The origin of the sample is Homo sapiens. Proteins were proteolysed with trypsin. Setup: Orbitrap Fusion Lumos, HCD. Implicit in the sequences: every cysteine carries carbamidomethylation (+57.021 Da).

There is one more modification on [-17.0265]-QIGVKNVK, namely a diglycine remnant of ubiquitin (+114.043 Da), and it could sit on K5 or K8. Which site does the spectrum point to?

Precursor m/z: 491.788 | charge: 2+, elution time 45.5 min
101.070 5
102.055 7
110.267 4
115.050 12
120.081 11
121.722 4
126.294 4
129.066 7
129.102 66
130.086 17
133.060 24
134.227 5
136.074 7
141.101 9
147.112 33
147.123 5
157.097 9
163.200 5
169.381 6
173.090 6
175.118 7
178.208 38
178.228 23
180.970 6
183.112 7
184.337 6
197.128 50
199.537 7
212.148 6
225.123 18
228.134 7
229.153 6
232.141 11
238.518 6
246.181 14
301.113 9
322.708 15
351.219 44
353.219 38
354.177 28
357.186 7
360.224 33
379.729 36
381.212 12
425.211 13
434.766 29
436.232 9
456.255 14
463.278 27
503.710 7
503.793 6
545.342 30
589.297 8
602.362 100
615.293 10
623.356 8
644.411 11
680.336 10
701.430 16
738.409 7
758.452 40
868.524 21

The location is K5: [-17.0265]-QIGVK[+114.0429]NVK. A fit to y1 at 147.112 and y2 at 246.181 is obtained with K5 and not with K8.

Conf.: 99%
Matched peaks: y4 = 602.362; y1-H2O = 129.102; a2 = 197.128; y5(2+) = 351.219; y6 = 758.452; a4 = 353.219; y6(2+) = 379.729; y1 = 147.112; y3 = 360.224; b2 = 225.123; y1-NH3 = 130.086; y5 = 701.430; y2 = 246.181; internal VK[+114.0429]N = 456.255; b4 = 381.212; internal GV = 157.097; b5 = 623.356; internal K[+114.0429]N = 357.186; y2-NH3 = 229.153; Imm-Q = 101.070